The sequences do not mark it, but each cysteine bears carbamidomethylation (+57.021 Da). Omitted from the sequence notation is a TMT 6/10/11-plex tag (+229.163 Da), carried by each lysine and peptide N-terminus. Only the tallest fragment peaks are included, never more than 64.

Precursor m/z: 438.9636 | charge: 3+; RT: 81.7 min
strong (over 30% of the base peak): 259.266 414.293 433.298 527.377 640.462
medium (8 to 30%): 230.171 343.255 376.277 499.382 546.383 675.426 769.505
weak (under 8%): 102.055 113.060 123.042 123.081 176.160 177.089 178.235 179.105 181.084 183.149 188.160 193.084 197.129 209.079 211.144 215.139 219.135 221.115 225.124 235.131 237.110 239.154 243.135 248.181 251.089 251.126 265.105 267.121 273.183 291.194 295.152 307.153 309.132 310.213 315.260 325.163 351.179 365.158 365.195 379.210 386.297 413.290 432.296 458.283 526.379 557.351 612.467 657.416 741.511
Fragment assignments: 376.277 = y1; 433.298 = y2; 546.383 = y3; 675.426 = y4; 343.255 = b1; 414.293 = b2; 527.377 = b3; 640.462 = b4; 769.505 = b5; 657.416 = y4-H2O; 315.260 = a1; 386.297 = a2; 499.382 = a3; 612.467 = a4; 741.511 = a5; 215.139 = int(IE-CO); 225.124 = int(IE-H2O); 243.135 = int(IE); 102.055 = imm. E; 230.171 = tag ion
Candidate peptides:
1) LALIELGK: 99%
Modified residues: only the fixed ones | Elemental formula: C56[13C]8H113N11[15N]2O15 | Mass error: +0.1 ppm | Cleavages seen: 7 of 7 | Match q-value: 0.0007 | Protein: Uncharacterized protein YqhO (yqhO, P54513) | Location: 272-279 | Species: Bacillus subtilis

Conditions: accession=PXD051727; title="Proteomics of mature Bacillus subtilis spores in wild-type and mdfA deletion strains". Taxon: Bacillus subtilis PY79. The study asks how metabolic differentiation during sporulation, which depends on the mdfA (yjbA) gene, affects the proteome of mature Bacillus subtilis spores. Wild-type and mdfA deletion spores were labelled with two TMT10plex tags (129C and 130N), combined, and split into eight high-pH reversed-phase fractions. Experimental condition: strain: PY79; material: mature spores; extract: high pH reversed-phase peptide fraction; fraction: 7. Cleaved with trypsin. The data come from Orbitrap Fusion.